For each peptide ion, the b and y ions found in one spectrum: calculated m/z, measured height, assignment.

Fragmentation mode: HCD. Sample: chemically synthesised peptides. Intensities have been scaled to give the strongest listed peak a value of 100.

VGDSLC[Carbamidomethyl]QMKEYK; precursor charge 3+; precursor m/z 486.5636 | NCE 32
(147.1128, 64) = y1
(157.0972, 25) = b2
(272.1241, 5) = b3
(310.1761, 55) = y2
(439.2187, 19) = y3
(493.7253, 28) = y7++
(550.2674, 21) = y8++
(567.3137, 21) = y4
(593.7834, 39) = y9++
(651.2969, 25) = y10++
(679.8076, 100) = y11++
(698.3542, 26) = y5
(826.4128, 28) = y6
(986.4434, 80) = y7
(1099.5275, 12) = y8
(1186.5594, 5) = y9

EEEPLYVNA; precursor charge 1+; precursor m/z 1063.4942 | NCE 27
(204.0979, 16) = y2
(259.0925, 10) = b2
(303.1663, 3) = y3
(388.1351, 22) = b3
(466.2296, 15) = y4
(485.1878, 5) = b4
(598.2719, 37) = b5
(676.3665, 100) = y6
(761.3352, 92) = b6
(805.4091, 9) = y7
(860.4036, 75) = b7
(974.4465, 9) = b8

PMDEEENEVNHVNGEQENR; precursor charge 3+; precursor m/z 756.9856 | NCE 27
(175.1190, 7) = y1
(229.1005, 30) = b2
(289.1619, 13) = y2
(344.1275, 22) = b3
(418.2045, 3) = y3
(473.1701, 11) = b4
(541.7523, 12) = y9++
(546.2631, 5) = y4
(598.7738, 13) = y10++
(602.2126, 9) = b5
(648.3080, 12) = y11++
(662.7592, 22) = b11++
(712.2933, 10) = b12++
(731.2552, 7) = b6
(732.3271, 14) = y6
(769.8508, 19) = y13++
(834.3721, 22) = y14++
(846.3701, 50) = y7
(898.8934, 27) = y15++
(945.4385, 24) = y8
(963.4146, 16) = y16++
(974.3408, 5) = b8
(1020.9281, 100) = y17++
(1082.4973, 8) = y9
(1086.4484, 43) = y18++
(1196.5403, 12) = y10

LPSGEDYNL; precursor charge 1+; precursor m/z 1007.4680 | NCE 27
(211.1441, 14) = b2
(246.1448, 5) = y2
(298.1761, 7) = b3
(355.1976, 5) = b4
(409.2082, 4) = y3
(484.2402, 37) = b5
(599.2672, 72) = b6
(653.2777, 1) = y5
(710.2991, 7) = y6
(762.3304, 58) = b7
(797.3312, 10) = y7
(876.3734, 69) = b8
(894.3840, 100) = y8